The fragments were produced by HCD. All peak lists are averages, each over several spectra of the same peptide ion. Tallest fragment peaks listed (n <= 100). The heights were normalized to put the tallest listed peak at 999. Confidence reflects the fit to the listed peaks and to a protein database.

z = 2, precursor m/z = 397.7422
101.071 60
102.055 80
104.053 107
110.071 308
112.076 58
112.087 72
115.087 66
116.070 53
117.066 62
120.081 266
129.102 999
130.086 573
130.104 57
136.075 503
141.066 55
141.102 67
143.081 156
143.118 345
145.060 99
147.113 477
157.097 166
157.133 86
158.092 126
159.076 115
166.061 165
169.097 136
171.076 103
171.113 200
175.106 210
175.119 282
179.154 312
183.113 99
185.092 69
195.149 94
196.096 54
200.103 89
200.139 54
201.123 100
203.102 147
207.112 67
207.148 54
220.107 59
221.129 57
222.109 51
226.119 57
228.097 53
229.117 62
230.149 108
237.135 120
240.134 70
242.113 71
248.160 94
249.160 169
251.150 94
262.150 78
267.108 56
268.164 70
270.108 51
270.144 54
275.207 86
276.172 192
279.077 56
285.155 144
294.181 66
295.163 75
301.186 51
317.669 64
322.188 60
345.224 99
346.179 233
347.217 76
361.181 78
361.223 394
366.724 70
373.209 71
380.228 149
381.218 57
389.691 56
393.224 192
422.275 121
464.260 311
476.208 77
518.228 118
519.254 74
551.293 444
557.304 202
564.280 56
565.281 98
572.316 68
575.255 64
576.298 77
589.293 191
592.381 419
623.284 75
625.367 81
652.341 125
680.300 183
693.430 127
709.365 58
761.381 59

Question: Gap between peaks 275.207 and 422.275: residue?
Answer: The gap comes to 147.068. The residue that fits is phenylalanine (F), residue mass 147.068.

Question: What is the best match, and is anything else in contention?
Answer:
1) TTGIFKK: 98%

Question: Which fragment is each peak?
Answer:
120.081	immonium F
129.102	y1-H2O
130.086	y1-NH3
130.104	y1-H2O isotope
147.113	y1
175.106	a2
185.092	b2-H2O
203.102	b2
242.113	b3-H2O
275.207	y2
347.217	y6++
373.209	b4
422.275	y3
592.381	y5
693.430	y6

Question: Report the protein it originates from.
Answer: Probable dimethyl sulfoxide reductase chain YnfF (ynfF, P77783), residues 606 to 612.

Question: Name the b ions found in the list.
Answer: b2 and b4.

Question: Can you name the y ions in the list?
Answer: y1, y2, y3, y5 and y6.